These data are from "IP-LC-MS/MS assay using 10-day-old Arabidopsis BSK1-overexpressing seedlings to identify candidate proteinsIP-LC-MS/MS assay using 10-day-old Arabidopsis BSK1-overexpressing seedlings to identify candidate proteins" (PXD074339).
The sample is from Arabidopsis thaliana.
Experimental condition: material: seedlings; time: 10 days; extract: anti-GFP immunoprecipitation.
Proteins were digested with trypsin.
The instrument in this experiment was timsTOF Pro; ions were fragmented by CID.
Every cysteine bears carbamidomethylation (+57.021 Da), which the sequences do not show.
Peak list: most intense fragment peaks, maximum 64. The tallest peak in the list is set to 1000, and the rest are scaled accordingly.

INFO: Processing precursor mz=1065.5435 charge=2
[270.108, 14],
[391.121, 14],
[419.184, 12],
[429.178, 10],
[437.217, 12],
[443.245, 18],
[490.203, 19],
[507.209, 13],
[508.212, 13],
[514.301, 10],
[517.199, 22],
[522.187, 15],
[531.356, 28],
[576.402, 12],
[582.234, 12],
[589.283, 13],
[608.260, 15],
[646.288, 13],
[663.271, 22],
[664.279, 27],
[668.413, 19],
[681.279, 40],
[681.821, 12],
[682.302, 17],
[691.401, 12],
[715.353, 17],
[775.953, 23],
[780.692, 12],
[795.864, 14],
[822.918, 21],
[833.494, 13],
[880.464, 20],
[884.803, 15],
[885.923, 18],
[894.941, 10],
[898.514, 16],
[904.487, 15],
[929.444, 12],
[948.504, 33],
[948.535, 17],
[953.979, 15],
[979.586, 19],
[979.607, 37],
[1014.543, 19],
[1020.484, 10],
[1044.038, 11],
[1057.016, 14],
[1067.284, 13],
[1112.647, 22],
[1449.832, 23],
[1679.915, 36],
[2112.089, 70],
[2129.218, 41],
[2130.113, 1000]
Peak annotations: y5 (531.356), y6 +H (668.413), y9 +PLT (979.607), y13 (1449.832), y14++ +T (775.953), y15 +E (1679.915), y17++ +TD (948.504), b6 (681.279), b6-H2O (663.271)
Sequence: YATDETPELMPLTHVLATK, probability 90%
Modified residues: none; Formula: C95H152N22O31S; Calculated mass: 2129.0715 Da; Mass error: +0.5 ppm; Explained intensity: 13%; Bonds covered: 7 of 18; Neutral mass: 2129.072 Da; Termini: one end was not made by the enzyme